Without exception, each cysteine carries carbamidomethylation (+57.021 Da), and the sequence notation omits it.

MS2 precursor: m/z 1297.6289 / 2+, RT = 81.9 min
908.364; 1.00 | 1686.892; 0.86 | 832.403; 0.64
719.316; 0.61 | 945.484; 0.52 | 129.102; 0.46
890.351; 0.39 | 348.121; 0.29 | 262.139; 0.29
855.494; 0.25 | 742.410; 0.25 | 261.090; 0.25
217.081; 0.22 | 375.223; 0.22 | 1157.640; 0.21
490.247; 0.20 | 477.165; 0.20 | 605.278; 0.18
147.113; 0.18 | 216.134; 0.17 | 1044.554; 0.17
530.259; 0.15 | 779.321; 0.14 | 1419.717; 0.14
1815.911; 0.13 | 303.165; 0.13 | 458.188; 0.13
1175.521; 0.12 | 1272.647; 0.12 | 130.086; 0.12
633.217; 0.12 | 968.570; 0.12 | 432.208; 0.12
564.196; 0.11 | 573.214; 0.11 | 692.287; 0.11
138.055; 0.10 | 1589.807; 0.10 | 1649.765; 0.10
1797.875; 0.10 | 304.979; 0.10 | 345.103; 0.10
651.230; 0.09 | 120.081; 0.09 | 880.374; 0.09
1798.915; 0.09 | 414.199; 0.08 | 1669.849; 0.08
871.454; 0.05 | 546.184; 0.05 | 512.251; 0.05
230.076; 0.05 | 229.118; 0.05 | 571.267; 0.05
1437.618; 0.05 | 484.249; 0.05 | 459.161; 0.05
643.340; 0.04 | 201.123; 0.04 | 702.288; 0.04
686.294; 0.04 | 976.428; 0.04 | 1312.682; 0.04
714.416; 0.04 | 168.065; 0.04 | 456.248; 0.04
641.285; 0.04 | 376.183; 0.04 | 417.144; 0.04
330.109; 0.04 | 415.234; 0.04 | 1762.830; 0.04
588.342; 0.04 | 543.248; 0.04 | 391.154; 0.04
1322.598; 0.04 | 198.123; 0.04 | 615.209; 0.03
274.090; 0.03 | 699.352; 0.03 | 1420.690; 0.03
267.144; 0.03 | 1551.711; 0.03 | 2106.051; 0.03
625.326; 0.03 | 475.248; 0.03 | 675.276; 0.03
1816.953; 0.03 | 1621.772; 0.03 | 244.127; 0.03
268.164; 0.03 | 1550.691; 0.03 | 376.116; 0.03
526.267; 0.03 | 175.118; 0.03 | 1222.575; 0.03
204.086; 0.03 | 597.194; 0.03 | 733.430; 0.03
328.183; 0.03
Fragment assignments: 120.081: imm. F, 129.102: y1-H2O+, 130.086: y1-NH3+, 147.113: y1+, 198.123: int(SK-H2O), 201.123: int(DL-CO), 216.134: int(SK), 217.081: b2+, 229.118: int(DL), 230.076: int(ND), 244.127: y2-H2O+, 261.090: int(ME), 262.139: y2+, 268.164: int(PGL), 303.165: int(SSK), 330.109: b3-H2O+, 345.103: int(NDD), 348.121: b3+, 375.223: y3+, 376.116: int(DME), 376.183: int(LFD), 415.234: int(PGLF), 432.208: int(ESSK), 458.188: int(INDD), 477.165: b4+, 490.247: y4+, 530.259: int(PGLFD), 546.184: b5-H2O+, 564.196: b5+, 605.278: y5+, 633.217: b6-H2O+, 643.340: int(PGLFDL), 651.230: b6+, 702.288: y6-NH3+, 719.316: y6+, 779.321: b7+, 832.403: y7+, 880.374: a8+, 890.351: b8-H2O+, 908.364: b8+, 945.484: y8+, 1044.554: y9+, 1157.640: y10+, 1175.521: b11+, 1272.647: y11+, 1322.598: b12+, 1419.717: y12+, 1437.618: b13+, 1550.691: b14+, 1621.772: a15+, 1649.765: b15+, 1669.849: y15-NH3+, 1686.892: y15+, 1762.830: b16+, 1798.915: y16-NH3+, 1815.911: y16+
Putative peptide: TDMESSKEPGLFDLVIINDDLDK (near certain, 99%)
Elemental formula: C112H180N26O42S; Mass error: -1.4 ppm; Bonds covered: 19 of 22; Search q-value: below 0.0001; Residues the ladder does not order: T1-D2, P9-L11

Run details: Sample from Mus musculus. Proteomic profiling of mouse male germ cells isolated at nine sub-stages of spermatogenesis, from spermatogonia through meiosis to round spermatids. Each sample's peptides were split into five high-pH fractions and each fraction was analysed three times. The sample: material: male germ cells; fraction: fraction 1. Protein digestion was performed with trypsin. Instrument used: Q Exactive HF. Fragmentation used: HCD.